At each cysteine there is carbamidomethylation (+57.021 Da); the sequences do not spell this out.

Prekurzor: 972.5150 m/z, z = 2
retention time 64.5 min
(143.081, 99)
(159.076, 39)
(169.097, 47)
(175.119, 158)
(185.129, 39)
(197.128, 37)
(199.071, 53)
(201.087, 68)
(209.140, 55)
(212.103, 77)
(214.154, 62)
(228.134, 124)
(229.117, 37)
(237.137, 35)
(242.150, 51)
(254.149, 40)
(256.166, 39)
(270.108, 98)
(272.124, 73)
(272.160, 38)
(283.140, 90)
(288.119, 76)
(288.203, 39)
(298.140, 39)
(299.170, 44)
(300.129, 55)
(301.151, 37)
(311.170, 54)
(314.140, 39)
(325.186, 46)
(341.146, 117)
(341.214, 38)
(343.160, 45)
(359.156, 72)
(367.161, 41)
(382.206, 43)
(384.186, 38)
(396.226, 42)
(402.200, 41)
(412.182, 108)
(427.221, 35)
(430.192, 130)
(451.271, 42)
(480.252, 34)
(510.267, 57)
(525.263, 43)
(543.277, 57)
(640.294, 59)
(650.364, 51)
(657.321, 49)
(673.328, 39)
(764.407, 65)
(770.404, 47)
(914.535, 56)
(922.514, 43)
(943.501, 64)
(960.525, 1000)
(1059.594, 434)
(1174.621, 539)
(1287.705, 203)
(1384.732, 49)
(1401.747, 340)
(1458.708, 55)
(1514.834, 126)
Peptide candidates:
1) AAESALNIDVPVNAQYIR - near certain
Formula: C85H138N24O28 | Theoretical neutral mass: 1943.0112 Da | Mass error: +2.2 ppm | Intensity explained: 82% | Backbone bonds with an ion: 14 of 17 | Protein's organism: Escherichia coli | Residues the ladder does not order: P11-V12, A14-Q15
Interpreted peaks: b2 143.081 | internal SA 159.076 | y1 175.119 | internal AL 185.129 | internal VP 197.128 | internal AE 201.087 | internal LN 228.134 | internal ID 229.117 | internal SAL-H2O 254.149 | internal AES-H2O 270.108 | b3 272.124 | internal SAL 272.160 | internal AES 288.119 | y2 288.203 | internal ALN 299.170 | internal PVN 311.170 | b4-H2O 341.146 | internal NID 343.160 | b4 359.156 | internal PVNA 382.206 | a5 402.200 | b5-H2O 412.182 | b5 430.192 | y3 451.271 | internal PVNAQ 510.267 | b6-H2O 525.263 | b6 543.277 | b7-NH3 640.294 | y5 650.364 | b7 657.321 | internal PVNAQY 673.328 | y6 764.407 | b8 770.404 | y8-NH3 943.501 | y8 960.525 | y9 1059.594 | y10 1174.621 | y11 1287.705 | y12-NH3 1384.732 | y12 1401.747 | y13 1514.834

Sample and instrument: The sample is from Escherichia coli. Proteins were digested with trypsin. The instrument in this experiment was Q Exactive; ions were fragmented by HCD.